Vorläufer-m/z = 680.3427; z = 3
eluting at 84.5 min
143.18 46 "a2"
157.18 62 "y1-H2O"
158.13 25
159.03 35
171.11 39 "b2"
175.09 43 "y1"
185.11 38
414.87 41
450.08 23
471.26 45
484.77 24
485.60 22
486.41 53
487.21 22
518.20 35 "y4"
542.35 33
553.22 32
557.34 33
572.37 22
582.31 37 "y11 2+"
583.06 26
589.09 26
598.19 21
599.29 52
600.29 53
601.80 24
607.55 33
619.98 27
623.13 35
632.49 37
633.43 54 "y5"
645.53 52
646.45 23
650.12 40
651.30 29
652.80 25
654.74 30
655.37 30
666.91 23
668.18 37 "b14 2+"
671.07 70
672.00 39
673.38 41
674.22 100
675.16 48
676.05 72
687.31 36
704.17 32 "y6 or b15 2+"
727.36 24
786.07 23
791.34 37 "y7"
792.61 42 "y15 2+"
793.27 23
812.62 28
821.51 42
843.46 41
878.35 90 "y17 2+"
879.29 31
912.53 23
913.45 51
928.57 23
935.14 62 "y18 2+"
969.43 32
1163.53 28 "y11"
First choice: GLLDGLLGHGSDLSADEVDR 0.90
Modified residues: none
Chemical formula: C85H139N25O33
Error: +4.7 ppm
Explained intensity: 27%
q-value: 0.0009
Precursor neutral mass: 2038.006 Da

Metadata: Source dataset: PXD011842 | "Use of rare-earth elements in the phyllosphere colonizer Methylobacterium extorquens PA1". Sampled organism(s): Methylorubrum extorquens PA1. Recorded for this sample: strain: PA1; material: bacterial cells; setting: in planta (Arabidopsis thaliana phyllosphere). Digestion was done with trypsin. The measurements used Orbitrap Fusion as the mass spectrometer and HCD for fragmentation. MS2 resolution: low (0.5 m/z tolerance).